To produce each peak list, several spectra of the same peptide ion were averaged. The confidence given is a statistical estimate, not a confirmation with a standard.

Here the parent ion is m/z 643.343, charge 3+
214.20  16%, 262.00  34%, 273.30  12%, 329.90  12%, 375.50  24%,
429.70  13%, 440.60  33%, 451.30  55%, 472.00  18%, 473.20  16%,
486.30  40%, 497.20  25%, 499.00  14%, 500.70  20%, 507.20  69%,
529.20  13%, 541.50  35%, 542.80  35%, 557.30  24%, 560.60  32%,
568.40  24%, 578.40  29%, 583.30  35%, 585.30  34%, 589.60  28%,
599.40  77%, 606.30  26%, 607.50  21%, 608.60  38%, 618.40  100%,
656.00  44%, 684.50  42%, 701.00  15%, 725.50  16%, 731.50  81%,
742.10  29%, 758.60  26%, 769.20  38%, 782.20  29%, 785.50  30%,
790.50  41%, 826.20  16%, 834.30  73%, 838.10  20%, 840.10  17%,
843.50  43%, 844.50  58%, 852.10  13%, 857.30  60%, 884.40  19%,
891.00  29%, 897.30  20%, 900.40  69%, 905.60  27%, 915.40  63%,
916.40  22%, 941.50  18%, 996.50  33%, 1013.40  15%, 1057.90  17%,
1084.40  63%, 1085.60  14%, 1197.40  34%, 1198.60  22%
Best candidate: NDNMIIQAIAILDQLDK 0.99
PTMs: none; Calculated mass: 1927.0085 Da; Share of listed intensity explained: 41%; Backbone bonds with an ion: 6 of 16; Protein match: Nucleolar protein 56 (nop56, O94514); Location: 166-182; Stretches of unproven order: N1-A8, D13-L15, D16-K17
Ion assignments: y(2) at 262.00 | b(9) 2+ at 507.20 | b(10) 2+ at 542.80 | b(11) 2+ at 599.40 | y(5) at 618.40 | b(12) 2+ at 656.00 | y(6) at 731.50 | b(15) 2+ at 834.30 | y(7) at 844.50 | b(8) at 900.40 | y(8) at 915.40 | y(8) isotope at 916.40 | b(9) at 1013.40 | b(10) at 1084.40 | b(10) isotope at 1085.60 | b(11) at 1197.40 | b(11) isotope at 1198.60

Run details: Sample source (organism): Schizosaccharomyces pombe. Fragmentation by CID. MS2 resolution: low (0.5 m/z tolerance).